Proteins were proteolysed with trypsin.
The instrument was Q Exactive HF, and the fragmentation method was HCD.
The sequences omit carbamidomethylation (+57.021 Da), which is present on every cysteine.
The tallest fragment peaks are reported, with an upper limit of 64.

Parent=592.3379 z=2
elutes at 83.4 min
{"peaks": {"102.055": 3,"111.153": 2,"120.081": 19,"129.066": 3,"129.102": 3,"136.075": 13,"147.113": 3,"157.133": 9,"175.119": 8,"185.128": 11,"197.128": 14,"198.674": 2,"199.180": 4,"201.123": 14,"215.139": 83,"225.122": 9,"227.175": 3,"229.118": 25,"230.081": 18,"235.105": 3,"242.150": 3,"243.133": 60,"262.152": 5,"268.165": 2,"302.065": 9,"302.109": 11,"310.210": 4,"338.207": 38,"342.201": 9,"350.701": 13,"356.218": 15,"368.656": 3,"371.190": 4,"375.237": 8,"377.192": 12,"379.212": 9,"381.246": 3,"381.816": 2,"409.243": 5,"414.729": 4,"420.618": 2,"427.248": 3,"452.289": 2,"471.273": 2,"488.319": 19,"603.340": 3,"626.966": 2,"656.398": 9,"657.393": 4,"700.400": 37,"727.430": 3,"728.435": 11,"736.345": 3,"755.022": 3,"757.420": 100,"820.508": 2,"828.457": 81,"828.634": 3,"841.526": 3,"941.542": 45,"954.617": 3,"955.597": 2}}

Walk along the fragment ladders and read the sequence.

Neutral mass 1182.661 Da (precursor m/z 592.3379, 2+).

The y ladder begins at 19.018 (water plus a proton) and is read from the C-terminus:
y1 175.119: +156.101 = R
y2 262.152: +87.033 = S
y3 375.237: +113.085 = L/I
y4 488.319: +113.082 = L/I
y5 603.340: +115.021 = D
y6 700.400: +97.060 = P
y7 757.420: +57.020 = G
y8 828.457: +71.037 = A
y9 941.542: +113.085 = L/I
End of the y ladder to MH+: 242.13 = possibly E + L/I, or K + N (order not shown)

b series | from N-terminus | start H+ (1.007):
b2 243.133: +242.126 = possibly E + L/I, or K + N (order not shown)
b3 356.218: +113.085 = L/I
b4 427.248: +71.030 = A

Combined: <242.126>LAGPDLLSR. These steps give only the mass of each gap. Read L as L or I.

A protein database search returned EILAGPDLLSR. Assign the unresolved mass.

242.126 = EI (calculated 242.127)
Its calculated mass is 1182.661 Da, and the precursor gives 1182.661.

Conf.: 99%
Ions assigned: a1 (102.055) | int(AG) (129.066) | int(LA-CO) (157.133) | y1 (175.119) | int(LA) (185.128) | int(IL-CO) (199.180) | int(LS) (201.123) | a2 (215.139) | b2-H2O (225.122) | int(IL) (227.175) | int(DL) (229.118) | int(LAG) (242.150) | b2 (243.133) | y2 (262.152) | b3-H2O (338.207) | int(DLL) (342.201) | y6++ (350.701) | b3 (356.218) | y3 (375.237) | y7++ (379.212) | b4-H2O (409.243) | y8++ (414.729) | b4 (427.248) | y9++ (471.273) | y4 (488.319) | y5 (603.340) | y6 (700.400) | y7 (757.420) | y8 (828.457) | y9 (941.542)